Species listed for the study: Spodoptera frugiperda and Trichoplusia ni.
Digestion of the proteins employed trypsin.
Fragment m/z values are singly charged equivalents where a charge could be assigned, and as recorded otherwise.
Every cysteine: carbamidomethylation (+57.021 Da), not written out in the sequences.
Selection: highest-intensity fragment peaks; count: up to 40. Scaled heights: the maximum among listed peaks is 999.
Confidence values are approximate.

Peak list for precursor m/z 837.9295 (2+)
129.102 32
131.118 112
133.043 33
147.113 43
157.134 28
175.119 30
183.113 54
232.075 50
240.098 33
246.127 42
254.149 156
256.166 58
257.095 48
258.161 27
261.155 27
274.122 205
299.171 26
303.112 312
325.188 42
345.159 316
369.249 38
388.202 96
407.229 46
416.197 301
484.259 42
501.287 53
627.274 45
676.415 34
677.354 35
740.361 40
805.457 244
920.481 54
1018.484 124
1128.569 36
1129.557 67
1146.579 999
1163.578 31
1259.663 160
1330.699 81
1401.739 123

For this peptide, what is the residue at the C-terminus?
Lysine, written K.

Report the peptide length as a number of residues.
Length: 14 residues.

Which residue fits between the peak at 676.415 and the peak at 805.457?
The separation is 129.042, consistent with glutamate (E) at residue mass 129.043.

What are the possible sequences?
LCAALPEDERLPYK
Match confidence: confident, 99%
Lower-ranked matches: none close

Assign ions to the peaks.
129.102 is y(1)-H2O, 133.043 is immonium C(cam), 147.113 is y(1), 232.075 is int CA, 246.127 is a(2), 256.166 is int AAL, 274.122 is b(2), 303.112 is int CAA, 345.159 is b(3), 388.202 is a(4), 407.229 is y(3), 416.197 is b(4), 627.274 is int PEDER, 676.415 is y(5), 740.361 is int PEDERL, 805.457 is y(6), 920.481 is y(7), 1128.569 is y(9)-H2O, 1129.557 is y(9)-NH3, 1146.579 is y(9), 1259.663 is y(10), 1330.699 is y(11), 1401.739 is y(12)

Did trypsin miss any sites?
Cleavage was missed after R10, for a total of 1.

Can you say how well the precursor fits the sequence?
Error in ppm: -0.1 (calculated m/z 837.9296).

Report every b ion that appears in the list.
b2, b3 and b4.